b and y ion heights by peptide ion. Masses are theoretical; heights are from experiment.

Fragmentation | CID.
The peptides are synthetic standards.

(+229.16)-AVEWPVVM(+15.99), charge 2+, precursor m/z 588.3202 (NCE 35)
- 166.053 (3) (y1+)
- 265.122 (50) (y2+)
- 301.207 (1) (b1+)
- 364.190 (1) (y3+)
- 400.276 (2) (b2+)
- 461.243 (87) (y4+)
- 529.318 (12) (b3+)
- 647.322 (8) (y5+)
- 715.398 (88) (b4+)
- 776.365 (2) (y6+)
- 812.450 (2) (b5+)
- 911.519 (100) (b6+)
- 1010.587 (85) (b7+)

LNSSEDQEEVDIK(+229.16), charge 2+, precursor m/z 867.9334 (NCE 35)
- 315.166 (2) (b3+)
- 376.276 (87) (y1+)
- 489.360 (42) (y2+)
- 531.241 (4) (b5+)
- 545.303 (2) (y7++)
- 602.817 (10) (y8++)
- 604.387 (100) (y3+)
- 646.268 (9) (b6+)
- 667.338 (2) (y9++)
- 703.455 (46) (y4+)
- 710.854 (5) (y10++)
- 754.370 (17) (y11++)
- 774.326 (7) (b7+)
- 811.391 (10) (y12++)
- 832.498 (62) (y5+)
- 903.369 (8) (b8+)
- 961.540 (49) (y6+)
- 1032.412 (37) (b9+)
- 1089.599 (34) (y7+)
- 1131.480 (17) (b10+)
- 1204.626 (33) (y8+)
- 1246.507 (16) (b11+)
- 1333.668 (10) (y9+)
- 1359.591 (21) (b12+)
- 1420.700 (6) (y10+)
- 1507.733 (4) (y11+)

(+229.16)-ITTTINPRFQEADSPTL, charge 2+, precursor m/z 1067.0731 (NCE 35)
- 330.202 (2) (y3+)
- 343.254 (1) (b1+)
- 417.234 (2) (y4+)
- 444.302 (2) (b2+)
- 545.350 (2) (b3+)
- 630.815 (2) (y11++)
- 646.397 (5) (b4+)
- 687.836 (2) (y12++)
- 732.341 (2) (y7+)
- 759.481 (7) (b5+)
- 765.927 (8) (b11++)
- 794.902 (4) (y14++)
- 801.446 (4) (b12++)
- 845.426 (2) (y15++)
- 858.960 (100) (b13++)
- 860.400 (8) (y8+)
- 873.524 (11) (b6+)
- 902.476 (13) (b14++)
- 951.002 (7) (b15++)
- 970.577 (13) (b7+)
- 1001.526 (10) (b16++)
- 1007.468 (7) (y9+)
- 1260.622 (11) (y11+)
- 1273.747 (2) (b9+)
- 1374.665 (9) (y12+)
- 1487.749 (2) (y13+)
- 1530.848 (2) (b11+)
- 1588.797 (3) (y14+)
- 1689.844 (7) (y15+)
- 1716.912 (2) (b13+)
- 1803.944 (2) (b14+)

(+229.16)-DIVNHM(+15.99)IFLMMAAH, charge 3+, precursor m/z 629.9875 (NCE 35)
- 227.114 (2) (y2+)
- 298.151 (3) (y3+)
- 345.197 (3) (b1+)
- 404.729 (13) (b5++)
- 429.191 (4) (y4+)
- 458.281 (2) (b2+)
- 478.247 (39) (b6++)
- 534.789 (28) (b7++)
- 540.756 (4) (y9++)
- 557.350 (5) (b3+)
- 560.232 (7) (y5+)
- 608.323 (100) (b8++)
- 609.285 (37) (y10++)
- 664.865 (13) (b9++)
- 666.307 (2) (y11++)
- 671.393 (15) (b4+)
- 673.316 (9) (y6+)
- 715.841 (2) (y12++)
- 730.386 (18) (b10++)
- 772.383 (3) (y13++)
- 795.906 (16) (b11++)
- 808.451 (7) (b5+)
- 820.384 (21) (y7+)
- 831.424 (28) (b12++)
- 866.943 (46) (b13++)
- 933.469 (14) (y8+)
- 955.487 (1) (b6+)
- 1080.504 (5) (y9+)

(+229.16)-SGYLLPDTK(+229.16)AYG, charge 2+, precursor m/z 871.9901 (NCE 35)
- 317.202 (3) (b1+)
- 374.224 (8) (b2+)
- 537.287 (37) (b3+)
- 650.371 (70) (b4+)
- 667.398 (6) (y4+)
- 717.424 (32) (b9++)
- 752.942 (37) (b10++)
- 763.455 (76) (b5+)
- 768.445 (74) (y5+)
- 834.474 (28) (b11++)
- 883.472 (3) (y6+)
- 975.535 (46) (b7+)
- 980.525 (100) (y7+)
- 1076.583 (2) (b8+)
- 1093.609 (26) (y8+)
- 1206.693 (11) (y9+)
- 1369.756 (2) (y10+)
- 1426.778 (4) (y11+)

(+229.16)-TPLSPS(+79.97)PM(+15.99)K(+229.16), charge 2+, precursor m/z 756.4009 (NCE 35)
- 331.218 (26) (b1+)
- 376.276 (24) (y1+)
- 394.185 (2) (y4++)
- 442.711 (5) (y5++)
- 486.227 (2) (y6++)
- 523.311 (2) (y2+)
- 541.355 (10) (b3+)
- 542.769 (11) (y7++)
- 591.296 (7) (y8++)
- 620.364 (100) (y3+)
- 628.387 (53) (b4+)
- 725.440 (60) (b5+)
- 787.362 (10) (y4+)
- 884.415 (27) (y5+)
- 892.438 (9) (b6+)
- 971.447 (4) (y6+)
- 1084.531 (8) (y7+)
- 1136.526 (5) (b8+)
- 1181.584 (16) (y8+)

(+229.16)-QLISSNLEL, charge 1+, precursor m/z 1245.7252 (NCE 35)
- 358.229 (5) (b1+)
- 471.313 (19) (b2+)
- 584.397 (35) (b3+)
- 671.429 (17) (b4+)
- 758.461 (11) (b5+)
- 775.420 (2) (y7+)
- 872.504 (44) (b6+)
- 985.588 (61) (b7+)
- 1114.631 (100) (b8+)

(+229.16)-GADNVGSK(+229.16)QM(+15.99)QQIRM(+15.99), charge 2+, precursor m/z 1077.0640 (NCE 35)
- 322.154 (3) (y2+)
- 435.238 (4) (y3+)
- 473.256 (71) (b3+)
- 563.297 (9) (y4+)
- 587.299 (20) (b4+)
- 658.372 (20) (b9++)
- 662.357 (4) (y8++)
- 686.367 (15) (b5+)
- 691.356 (20) (y5+)
- 705.873 (8) (y9++)
- 731.890 (2) (b10++)
- 734.384 (7) (y10++)
- 743.389 (7) (b6+)
- 783.918 (14) (y11++)
- 795.919 (3) (b11++)
- 830.421 (13) (b7+)
- 838.391 (15) (y6+)
- 840.940 (100) (y12++)
- 859.948 (1) (b12++)
- 898.453 (19) (y13++)
- 916.490 (27) (b13++)
- 933.972 (59) (y14++)
- 966.450 (84) (y7+)
- 994.541 (89) (b14++)
- 1187.678 (13) (b8+)
- 1315.737 (8) (b9+)
- 1323.707 (1) (y8+)
- 1410.740 (3) (y9+)
- 1462.772 (12) (b10+)
- 1467.761 (4) (y10+)
- 1680.872 (23) (y12+)
- 1718.890 (1) (b12+)
- 1795.899 (4) (y13+)
- 1831.974 (2) (b13+)
- 1866.936 (4) (y14+)

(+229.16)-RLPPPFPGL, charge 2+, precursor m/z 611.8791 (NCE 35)
- 286.176 (52) (y3+)
- 347.234 (11) (b4++)
- 386.271 (21) (b1+)
- 395.760 (20) (b5++)
- 433.245 (2) (y4+)
- 469.295 (44) (b6++)
- 499.355 (26) (b2+)
- 517.821 (16) (b7++)
- 530.297 (4) (y5+)
- 546.332 (44) (b8++)
- 596.408 (11) (b3+)
- 627.350 (14) (y6+)
- 693.461 (3) (b4+)
- 724.403 (36) (y7+)
- 790.514 (2) (b5+)
- 837.487 (4) (y8+)
- 937.582 (100) (b6+)

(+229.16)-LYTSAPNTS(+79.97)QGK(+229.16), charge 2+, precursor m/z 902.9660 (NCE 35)
- 343.254 (12) (b1+)
- 376.276 (100) (y1+)
- 433.297 (9) (y2+)
- 506.318 (15) (b2+)
- 561.356 (18) (y3+)
- 607.365 (17) (b3+)
- 650.311 (2) (y10++)
- 694.397 (23) (b4+)
- 728.354 (5) (y4+)
- 731.842 (8) (y11++)
- 765.434 (69) (b5+)
- 829.402 (4) (y5+)
- 943.445 (14) (y6+)
- 976.530 (6) (b7+)
- 1040.498 (33) (y7+)
- 1077.578 (4) (b8+)
- 1111.535 (7) (y8+)
- 1198.567 (7) (y9+)
- 1299.614 (7) (y10+)
- 1429.656 (4) (b11+)
- 1462.678 (5) (y11+)

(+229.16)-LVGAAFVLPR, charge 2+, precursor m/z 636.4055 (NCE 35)
- 272.172 (18) (y2+)
- 316.200 (9) (y5++)
- 343.254 (82) (b1+)
- 351.719 (6) (y6++)
- 385.256 (9) (y3+)
- 387.237 (2) (y7++)
- 415.748 (5) (y8++)
- 442.323 (49) (b2+)
- 484.324 (9) (y4+)
- 499.344 (21) (b3+)
- 570.381 (32) (b4+)
- 631.393 (3) (y5+)
- 641.418 (35) (b5+)
- 702.430 (18) (y6+)
- 773.467 (17) (y7+)
- 788.487 (63) (b6+)
- 830.488 (88) (y8+)
- 887.555 (62) (b7+)
- 929.557 (100) (y9+)
- 1000.639 (41) (b8+)
- 1097.692 (5) (b9+)

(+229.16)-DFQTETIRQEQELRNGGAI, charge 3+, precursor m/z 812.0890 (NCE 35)
- 345.197 (17) (b1+)
- 492.266 (7) (b2+)
- 587.326 (12) (y6+)
- 610.827 (24) (b8++)
- 620.324 (14) (b3+)
- 674.857 (17) (b9++)
- 685.860 (7) (y12++)
- 700.410 (55) (y7+)
- 721.372 (10) (b4+)
- 739.378 (57) (b10++)
- 742.402 (7) (y13++)
- 792.926 (31) (y14++)
- 803.407 (10) (b11++)
- 829.453 (5) (y8+)
- 850.414 (29) (b5+)
- 857.448 (5) (y15++)
- 867.928 (100) (b12++)
- 907.971 (10) (y16++)
- 924.470 (21) (b13++)
- 951.462 (12) (b6+)
- 957.511 (24) (y9+)
- 972.001 (12) (y17++)
- 1045.535 (64) (y18++)
- 1064.546 (7) (b7+)
- 1086.554 (12) (y10+)
- 1088.053 (5) (b16++)
- 1116.564 (2) (b17++)
- 1214.612 (10) (y11+)

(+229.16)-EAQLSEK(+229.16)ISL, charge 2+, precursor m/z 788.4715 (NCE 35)
- 359.213 (18) (b1+)
- 430.250 (21) (b2+)
- 558.308 (34) (b3+)
- 622.866 (100) (b7++)
- 671.393 (23) (b4+)
- 679.408 (84) (b8++)
- 689.476 (26) (y4+)
- 722.924 (62) (b9++)
- 758.425 (11) (b5+)
- 818.518 (10) (y5+)
- 887.467 (25) (b6+)
- 905.551 (38) (y6+)
- 1018.635 (23) (y7+)
- 1146.693 (15) (y8+)
- 1217.730 (28) (y9+)